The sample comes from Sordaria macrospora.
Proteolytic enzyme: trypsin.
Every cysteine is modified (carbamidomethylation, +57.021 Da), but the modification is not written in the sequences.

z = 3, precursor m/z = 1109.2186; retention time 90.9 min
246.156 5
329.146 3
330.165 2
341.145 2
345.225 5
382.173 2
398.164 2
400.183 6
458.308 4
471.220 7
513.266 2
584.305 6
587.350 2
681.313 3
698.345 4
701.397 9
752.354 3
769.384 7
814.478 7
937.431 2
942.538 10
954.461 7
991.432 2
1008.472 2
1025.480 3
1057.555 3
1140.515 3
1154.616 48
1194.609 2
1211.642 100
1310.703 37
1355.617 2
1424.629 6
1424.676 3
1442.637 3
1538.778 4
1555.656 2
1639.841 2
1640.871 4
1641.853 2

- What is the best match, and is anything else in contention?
  AAADAALNANAADTGGSMITDIVGPDQINEIVAR - 0.99

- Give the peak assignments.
  y2 = 246.156; b4 = 329.146; internal ITD = 330.165; internal PDQ = 341.145; y3 = 345.225; b5-H2O = 382.173; internal GPDQ = 398.164; b5 = 400.183; y4 = 458.308; b6 = 471.220; b7 = 584.305; y5 = 587.350; b8-NH3 = 681.313; b8 = 698.345; y6 = 701.397; b9-NH3 = 752.354; b9 = 769.384; y7 = 814.478; b11-NH3 = 937.431; y8 = 942.538; b11 = 954.461; b12-NH3 = 1008.472; y9 = 1057.555; b13 = 1140.515; y10 = 1154.616; y11-NH3 = 1194.609; y11 = 1211.642; y12 = 1310.703; b16 = 1355.617; b17-H2O = 1424.629; b17 = 1442.637

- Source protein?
  Clp R domain-containing protein (SMACR_08097, A0A8S8ZQW4), residues 540 to 573.

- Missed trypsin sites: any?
  No, none.